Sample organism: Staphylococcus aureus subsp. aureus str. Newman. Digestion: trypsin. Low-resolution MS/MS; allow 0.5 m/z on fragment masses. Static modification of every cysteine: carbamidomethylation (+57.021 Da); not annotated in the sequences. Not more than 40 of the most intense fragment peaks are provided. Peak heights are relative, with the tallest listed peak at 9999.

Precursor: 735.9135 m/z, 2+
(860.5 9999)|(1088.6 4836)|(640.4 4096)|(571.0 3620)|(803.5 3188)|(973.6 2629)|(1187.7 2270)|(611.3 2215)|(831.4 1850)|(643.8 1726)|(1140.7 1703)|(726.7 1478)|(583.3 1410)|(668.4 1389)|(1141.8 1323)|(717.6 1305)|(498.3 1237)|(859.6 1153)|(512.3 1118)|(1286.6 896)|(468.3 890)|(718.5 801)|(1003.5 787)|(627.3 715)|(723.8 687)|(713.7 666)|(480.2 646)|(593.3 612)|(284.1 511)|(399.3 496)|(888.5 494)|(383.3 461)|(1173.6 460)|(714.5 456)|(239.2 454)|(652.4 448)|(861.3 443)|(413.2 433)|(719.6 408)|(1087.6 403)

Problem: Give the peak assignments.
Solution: b3+ = 284.1, b4+ = 383.3, y4+ = 468.3, b5-H2O+ = 480.2, b5+ = 498.3, y5+ = 583.3, b6-H2O+ = 593.3, b6+ = 611.3, y6+ = 640.4, y12++ = 643.8, b7+ = 668.4, parent-H2O++ = 726.7, y7+ = 803.5, b8+ = 831.4, y8+ = 860.5, y8+ M+1 = 861.3, b9+ = 888.5, y9+ = 973.6, b10+ = 1003.5, y10+ = 1088.6, b12+ = 1173.6, y11+ = 1187.7, y12+ or b13+ = 1286.6

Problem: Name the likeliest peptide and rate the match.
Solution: LAVVDIGYGDGILR[+10.0083] (confidence 0.99)

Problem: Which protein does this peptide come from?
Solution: Alanine racemase 2 (alr2, P63482), residues 269 to 282.